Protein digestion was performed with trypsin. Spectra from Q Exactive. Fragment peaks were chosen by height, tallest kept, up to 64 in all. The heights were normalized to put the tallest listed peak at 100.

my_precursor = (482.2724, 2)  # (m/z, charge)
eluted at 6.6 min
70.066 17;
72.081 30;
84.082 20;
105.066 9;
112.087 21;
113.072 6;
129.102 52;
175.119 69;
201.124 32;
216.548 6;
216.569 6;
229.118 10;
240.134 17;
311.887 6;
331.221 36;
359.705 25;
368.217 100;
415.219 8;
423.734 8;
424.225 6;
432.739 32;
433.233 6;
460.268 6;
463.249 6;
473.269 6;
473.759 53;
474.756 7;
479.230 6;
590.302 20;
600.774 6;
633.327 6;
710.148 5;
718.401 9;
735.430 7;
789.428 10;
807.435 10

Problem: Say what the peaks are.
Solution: 175.119 y1 +R; 331.221 y2 +R; 460.268 y3 +E; 735.430 y5 +KF; 368.217 y5^2; 432.739 y6^2 +E; 229.118 b2 +VE; 633.327 b5 +KFE; 789.428 b6 +R; 590.302 y4-NH3; 718.401 y5-NH3; 359.705 y5-NH3^2; 423.734 y6-H2O^2; 424.225 y6-NH3^2; 201.124 a2; 473.269 p-H2O^2; 473.759 p-NH3^2; 72.081 immonium V; 84.082 immonium K-NH3; 112.087 immonium R-NH3

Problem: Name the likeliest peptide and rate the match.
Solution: {"VEKFERR": "secure"}

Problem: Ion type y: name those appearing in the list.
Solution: y1, y2, y3, y5 and y6.

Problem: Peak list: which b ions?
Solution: b2, b5 and b6.